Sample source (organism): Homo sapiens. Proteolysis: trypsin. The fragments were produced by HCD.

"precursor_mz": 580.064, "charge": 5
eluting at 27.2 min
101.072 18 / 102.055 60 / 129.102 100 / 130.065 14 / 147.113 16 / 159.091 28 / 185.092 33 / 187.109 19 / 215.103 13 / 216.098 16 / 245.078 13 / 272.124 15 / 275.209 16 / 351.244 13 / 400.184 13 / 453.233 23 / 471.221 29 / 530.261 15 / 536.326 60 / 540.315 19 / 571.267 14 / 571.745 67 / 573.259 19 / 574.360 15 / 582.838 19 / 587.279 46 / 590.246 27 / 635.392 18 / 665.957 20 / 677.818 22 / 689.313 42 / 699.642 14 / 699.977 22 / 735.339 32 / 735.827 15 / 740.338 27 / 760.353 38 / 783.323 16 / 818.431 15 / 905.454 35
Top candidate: IKWDEQTSNTKGDDDEESDEEAVKK
Estimated probability: 0.90
Formula: C119H186N32O52
Monoisotopic mass: 2895.2894 Da
Matched intensity: 39%
Organism: Homo sapiens
Neutral mass: 2895.284 Da
Fragment annotation:
101.072 18 <Q immonium> / 102.055 60 <E immonium> / 129.102 100 <y(1)-H2O> / 130.065 14 <unassigned> / 147.113 16 <y(1)> / 159.091 28 <W immonium> / 185.092 33 <unassigned> / 187.109 19 <unassigned> / 215.103 13 <unassigned> / 216.098 16 <unassigned> / 245.078 13 <unassigned> / 272.124 15 <unassigned> / 275.209 16 <y(2)> / 351.244 13 <unassigned> / 400.184 13 <unassigned> / 453.233 23 <y(8)^2> / 471.221 29 <unassigned> / 530.261 15 <unassigned> / 536.326 60 <unassigned> / 540.315 19 <unassigned> / 571.267 14 <unassigned> / 571.745 67 <unassigned> / 573.259 19 <y(10)-H2O^2> / 574.360 15 <y(5)> / 582.838 19 <unassigned> / 587.279 46 <unassigned> / 590.246 27 <unassigned> / 635.392 18 <unassigned> / 665.957 20 <y(18)^3> / 677.818 22 <unassigned> / 689.313 42 <unassigned> / 699.642 14 <y(19)^3> / 699.977 22 <y(19)^3 M+1> / 735.339 32 <unassigned> / 735.827 15 <unassigned> / 740.338 27 <unassigned> / 760.353 38 <unassigned> / 783.323 16 <y(14)^2> / 818.431 15 <y(7)> / 905.454 35 <y(8)>